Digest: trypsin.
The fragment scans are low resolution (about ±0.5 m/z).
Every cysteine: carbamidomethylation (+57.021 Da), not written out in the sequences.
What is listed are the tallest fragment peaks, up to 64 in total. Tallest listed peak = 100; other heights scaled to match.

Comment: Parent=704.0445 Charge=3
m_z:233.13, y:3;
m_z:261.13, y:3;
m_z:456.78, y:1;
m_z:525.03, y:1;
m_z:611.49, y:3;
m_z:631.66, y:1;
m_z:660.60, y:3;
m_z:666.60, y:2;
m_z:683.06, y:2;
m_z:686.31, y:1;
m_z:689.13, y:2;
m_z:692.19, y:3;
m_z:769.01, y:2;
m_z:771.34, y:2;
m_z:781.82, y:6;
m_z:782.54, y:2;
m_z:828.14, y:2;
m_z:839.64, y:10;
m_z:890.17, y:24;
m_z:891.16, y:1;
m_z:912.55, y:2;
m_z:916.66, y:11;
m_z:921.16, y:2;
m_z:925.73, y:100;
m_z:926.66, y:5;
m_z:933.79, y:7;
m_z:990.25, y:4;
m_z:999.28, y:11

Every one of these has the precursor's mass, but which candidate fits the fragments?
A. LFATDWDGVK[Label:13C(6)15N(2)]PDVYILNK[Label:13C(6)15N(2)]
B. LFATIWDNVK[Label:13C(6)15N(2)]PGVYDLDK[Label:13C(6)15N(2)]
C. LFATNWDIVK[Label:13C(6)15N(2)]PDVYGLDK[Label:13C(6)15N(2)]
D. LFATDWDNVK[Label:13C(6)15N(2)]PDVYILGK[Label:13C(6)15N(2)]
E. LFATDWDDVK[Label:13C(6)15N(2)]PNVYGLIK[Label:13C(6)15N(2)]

D

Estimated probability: 0.99
Peak identities: 233.13 a2; 261.13 b2; 666.60 y17^3; 689.13 y12^2; 781.82 y13^2; 839.64 y14^2; 890.17 y15^2; 912.55 y8; 916.66 y16-H2O^2; 925.73 y16^2; 990.25 y17-H2O^2; 999.28 y17^2